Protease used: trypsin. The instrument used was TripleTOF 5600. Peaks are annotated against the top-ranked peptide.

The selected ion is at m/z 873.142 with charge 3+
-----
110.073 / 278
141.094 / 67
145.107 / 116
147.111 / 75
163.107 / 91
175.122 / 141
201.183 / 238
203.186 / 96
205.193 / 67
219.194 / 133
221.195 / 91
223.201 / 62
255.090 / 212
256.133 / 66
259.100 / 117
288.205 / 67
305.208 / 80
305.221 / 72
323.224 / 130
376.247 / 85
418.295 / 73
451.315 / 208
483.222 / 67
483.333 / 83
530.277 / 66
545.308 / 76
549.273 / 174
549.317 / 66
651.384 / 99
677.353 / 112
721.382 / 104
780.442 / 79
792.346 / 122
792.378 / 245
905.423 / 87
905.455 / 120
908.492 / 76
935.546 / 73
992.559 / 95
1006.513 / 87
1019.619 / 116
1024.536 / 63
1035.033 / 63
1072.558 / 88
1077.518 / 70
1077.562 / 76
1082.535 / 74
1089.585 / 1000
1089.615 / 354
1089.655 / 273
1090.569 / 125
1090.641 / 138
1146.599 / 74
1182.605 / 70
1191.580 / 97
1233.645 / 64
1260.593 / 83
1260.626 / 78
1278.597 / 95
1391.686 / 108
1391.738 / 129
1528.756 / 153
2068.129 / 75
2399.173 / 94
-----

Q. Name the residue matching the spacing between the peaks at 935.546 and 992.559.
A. Peak-to-peak difference 57.013; matches glycine (G), residue mass 57.021.

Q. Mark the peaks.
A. y1 +R 175.122, y4 +NLF 549.317, y8 935.546, y9 +G 992.559, y10 +P 1089.615, y10^2+ 545.308, b2 +(+304.21)-ED 549.273, b4 +GA 677.353, b5 +D 792.378, b6 +I 905.455, b7 +T 1006.513, b8 +A 1077.518, b9 +N 1191.580, b10 +S 1278.597, b11 +L 1391.686, b12 +H 1528.756, b18^2+ 1035.033, y10-17 1072.558, b10-18 1260.593, Imm-H 110.073

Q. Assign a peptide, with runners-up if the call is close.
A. (+304.21)-EDGADITANSLHPGTIATNLFR 0.99

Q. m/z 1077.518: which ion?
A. The identity of the m/z 1077.518 peak is b8: the first 8 residues (EDGADITA), charge 1+.

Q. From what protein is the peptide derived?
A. Short-chain dehydrogenase TIC 32 (Ahy_A09g042502, A0A445BG39), residues 218 to 239 (shared; other genes: 1).

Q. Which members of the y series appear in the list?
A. y1, y4, y8, y9 and y10.

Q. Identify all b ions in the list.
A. b2, b4, b5, b6, b7, b8, b9, b10, b11, b12 and b18.